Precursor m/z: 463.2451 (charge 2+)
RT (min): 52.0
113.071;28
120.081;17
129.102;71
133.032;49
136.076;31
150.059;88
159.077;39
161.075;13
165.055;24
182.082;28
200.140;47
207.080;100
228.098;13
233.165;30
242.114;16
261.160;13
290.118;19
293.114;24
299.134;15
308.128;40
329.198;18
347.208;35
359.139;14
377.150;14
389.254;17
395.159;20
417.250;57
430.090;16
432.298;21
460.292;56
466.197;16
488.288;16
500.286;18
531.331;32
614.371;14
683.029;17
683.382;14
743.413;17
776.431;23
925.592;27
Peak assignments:
150.059 y1 +M
207.080 y2 +G
308.128 y3 +T
395.159 y4 +S
466.197 y5 +A
200.140 b2 +AK
347.208 b3 +F
460.292 b4 +I
531.331 b5 +A
776.431 b8 +STG
290.118 y3-H2O
377.150 y4-H2O
329.198 b3-H2O
432.298 a4
159.077 AS internal
233.165 FI-CO internal
261.160 FI internal
389.254 KFI internal
120.081 immonium F
Proposed peptide: AKFIASTGM
Reliability: high
Alternatives: n/a
Formula: C41H68N10O12S | Matched intensity: 55% | Protein match: Pre-mRNA-processing factor 19 (PRPF19, Q9UMS4) | Location: 487-495 | Protein's organism: Homo sapiens | Observed mass: 924.476 Da

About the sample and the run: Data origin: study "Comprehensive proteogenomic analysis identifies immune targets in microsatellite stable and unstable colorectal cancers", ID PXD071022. The sample was sourced from Homo sapiens. Recorded for this sample: material: primary tumor tissue (colon); clinical group: colorectal adenocarcinoma; extract: HLA class I peptides (W6/32 immunoprecipitation). The peptides went into the measurement without being digested by a protease. Note that the instrument was Orbitrap Ascend.